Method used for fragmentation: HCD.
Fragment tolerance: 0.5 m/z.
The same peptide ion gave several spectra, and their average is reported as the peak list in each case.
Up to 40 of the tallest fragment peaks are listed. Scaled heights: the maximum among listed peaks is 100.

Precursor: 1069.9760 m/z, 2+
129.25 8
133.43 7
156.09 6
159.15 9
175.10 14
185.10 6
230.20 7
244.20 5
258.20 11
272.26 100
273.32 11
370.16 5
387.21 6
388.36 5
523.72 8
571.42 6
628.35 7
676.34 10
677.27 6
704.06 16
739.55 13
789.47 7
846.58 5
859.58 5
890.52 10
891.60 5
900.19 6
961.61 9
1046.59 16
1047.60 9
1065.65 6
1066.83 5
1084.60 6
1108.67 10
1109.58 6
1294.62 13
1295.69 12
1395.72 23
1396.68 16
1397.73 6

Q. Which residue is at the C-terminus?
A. R (arginine).

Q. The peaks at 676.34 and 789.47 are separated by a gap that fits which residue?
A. A difference of 113.13 is observed; it matches leucine or isoleucine (L/I), residue mass 113.08.

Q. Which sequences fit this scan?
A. WAESNGVTGEFATIC(cam)EDPR (confidence 99%)

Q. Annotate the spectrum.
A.
ion	m/z
y1	175.10
a2	230.20
b2	258.20
y2	272.26
b5-NH3	571.42
b6-NH3	628.35
y5	676.34
y5 iso1	677.27
y6	789.47
y7	890.52
y7 iso1	891.60
y8	961.61
y9	1108.67
y9 iso1	1109.58
y11	1294.62
y11 iso1	1295.69
y12	1395.72
y12 iso1	1396.68

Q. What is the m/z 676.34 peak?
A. At m/z 676.34 the ion is y5, which denotes the last 5 residues (CEDPR), charge 1+.